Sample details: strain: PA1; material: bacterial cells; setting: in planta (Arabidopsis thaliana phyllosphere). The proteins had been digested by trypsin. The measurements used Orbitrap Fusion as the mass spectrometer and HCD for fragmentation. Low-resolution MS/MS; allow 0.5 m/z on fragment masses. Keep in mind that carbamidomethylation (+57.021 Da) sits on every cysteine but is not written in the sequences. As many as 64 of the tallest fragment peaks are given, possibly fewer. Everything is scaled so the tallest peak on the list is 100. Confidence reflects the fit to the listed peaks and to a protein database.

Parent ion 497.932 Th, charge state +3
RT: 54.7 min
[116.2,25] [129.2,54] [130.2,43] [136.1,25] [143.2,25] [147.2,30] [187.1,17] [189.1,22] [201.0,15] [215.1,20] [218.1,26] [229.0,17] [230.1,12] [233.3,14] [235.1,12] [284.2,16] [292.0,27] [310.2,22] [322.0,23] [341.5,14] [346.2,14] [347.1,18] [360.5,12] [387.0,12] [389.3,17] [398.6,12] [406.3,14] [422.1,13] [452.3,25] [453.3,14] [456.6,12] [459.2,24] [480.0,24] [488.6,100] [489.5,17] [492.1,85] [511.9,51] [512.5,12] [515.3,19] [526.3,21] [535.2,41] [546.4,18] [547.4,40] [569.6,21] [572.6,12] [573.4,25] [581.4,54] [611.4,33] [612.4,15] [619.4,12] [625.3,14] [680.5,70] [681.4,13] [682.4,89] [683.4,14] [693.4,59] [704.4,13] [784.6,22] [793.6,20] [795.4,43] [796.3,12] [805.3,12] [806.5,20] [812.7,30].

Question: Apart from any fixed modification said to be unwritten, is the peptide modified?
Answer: Nope.

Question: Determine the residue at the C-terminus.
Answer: K = lysine.

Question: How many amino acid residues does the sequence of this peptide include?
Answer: The peptide is 13 residues long.

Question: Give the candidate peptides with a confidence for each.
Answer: QDDRIALVEAYAK 99%

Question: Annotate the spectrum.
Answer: {"147.2": "y1", "452.3": "y4", "581.4": "y5", "680.5": "y6", "793.6": "y7", "682.4": "y12++", "515.3": "b4", "456.6": "b8++", "129.2": "y1-H2O", "611.4": "b5-NH3", "511.9": "b9-H2O++", "547.4": "b10-H2O++", "492.1": "prec-H2O+++", "136.1": "imm Y", "612.4": "b5-NH3 iso1", "681.4": "y6 iso1"}